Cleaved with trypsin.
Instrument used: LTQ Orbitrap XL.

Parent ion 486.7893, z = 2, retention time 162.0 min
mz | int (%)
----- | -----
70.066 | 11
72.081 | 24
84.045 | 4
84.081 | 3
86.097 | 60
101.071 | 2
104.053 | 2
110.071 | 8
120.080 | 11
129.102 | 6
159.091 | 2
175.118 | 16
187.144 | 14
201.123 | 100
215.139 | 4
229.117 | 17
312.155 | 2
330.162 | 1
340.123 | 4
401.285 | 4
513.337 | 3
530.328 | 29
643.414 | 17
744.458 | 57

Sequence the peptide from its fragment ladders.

For precursor m/z 486.7893 and charge 2+: neutral mass 971.564 Da.

y series, reading in from the C-terminus, initial value water plus a proton (19.018):
y1 175.118: +156.100 = R
y3 401.285: +226.167 = possibly L/I + L/I
y4 530.328: +129.043 = E
y5 643.414: +113.086 = L/I
y6 744.458: +101.044 = T
Last y ion to whole peptide (MH+): 228.11 = possibly D + L/I, or E + V (order not shown)

b ladder, read from the N-terminal end, beginning with a proton (1.007):
b2 229.117: +228.110 = possibly D + L/I, or E + V, or M + P (order not shown)
b3 330.162: +101.045 = T

These steps get as far as (228.110 Da)TLE(226.167 Da)R, leaving the gaps open. L is written for L/I.

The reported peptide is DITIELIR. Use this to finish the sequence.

228.110: DI, 228.111 by calculation
226.167: LI, 226.168 by calculation
Calculated mass 971.565 Da; observed 971.564 Da.

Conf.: confident
Peak identities: 84.045 = E-H2O immonium, 86.097 = L/I immonium, 175.118 = y1, 187.144 = internal-IT-CO, 201.123 = a2, 215.139 = internal-IT, 229.117 = b2, 312.155 = b3-H2O, 330.162 = b3, 401.285 = y3, 530.328 = y4, 643.414 = y5, 744.458 = y6